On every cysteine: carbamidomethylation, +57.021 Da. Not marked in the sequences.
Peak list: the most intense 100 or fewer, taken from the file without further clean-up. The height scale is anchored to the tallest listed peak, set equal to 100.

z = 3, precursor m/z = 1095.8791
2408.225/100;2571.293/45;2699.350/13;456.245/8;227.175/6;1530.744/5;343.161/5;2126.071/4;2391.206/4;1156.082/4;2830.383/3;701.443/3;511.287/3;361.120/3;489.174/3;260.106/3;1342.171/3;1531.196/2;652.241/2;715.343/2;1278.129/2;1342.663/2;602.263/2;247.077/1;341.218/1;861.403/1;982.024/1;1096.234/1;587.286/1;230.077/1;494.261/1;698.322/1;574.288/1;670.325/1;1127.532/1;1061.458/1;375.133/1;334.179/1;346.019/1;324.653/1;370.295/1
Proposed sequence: ILNDMQYPSVYEQNKDLEAFADRVLGTR [90%]
Modifications: none | Molecular formula: C144H225N39O47S | Theoretical neutral mass: 3284.6136 Da | Precursor mass error: +0.6 ppm | Cleavages seen: 8 of 27 | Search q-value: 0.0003 | Protein: PBP domain-containing protein (NVIE_024530, A0A060HUD8) | Residues: 384-411 | Protein's organism: Nitrososphaera viennensis
Peak identities: 227.175 -> b2, 230.077 -> internal-ND, 247.077 -> internal-DM, 260.106 -> internal-MQ, 341.218 -> b3, 343.161 -> internal-LND, 361.120 -> internal-NDM, 375.133 -> internal-DMQ, 456.245 -> b4, 489.174 -> internal-NDMQ, 587.286 -> b5, 698.322 -> b6-17, 701.443 -> y6, 715.343 -> b6, 1156.082 -> y20^2, 2391.206 -> y21-17, 2408.225 -> y21, 2571.293 -> y22, 2699.350 -> y23, 2830.383 -> y24

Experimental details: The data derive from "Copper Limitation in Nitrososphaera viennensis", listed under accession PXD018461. Organism(s): Nitrososphaera viennensis EN76. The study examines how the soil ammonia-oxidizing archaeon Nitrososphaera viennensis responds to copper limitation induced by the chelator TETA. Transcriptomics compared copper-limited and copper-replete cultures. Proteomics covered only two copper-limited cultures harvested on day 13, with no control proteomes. Conditions of this sample: strain: EN76; material: cells; treatment: copper limitation (TETA chelator); time: 13 days; extract: TRIzol protein extract. Proteolytic enzyme: trypsin. Mass spectrometer used: Q Exactive Plus. Multiply charged fragments may be listed at their singly charged m/z, since the data were charge-deconvoluted.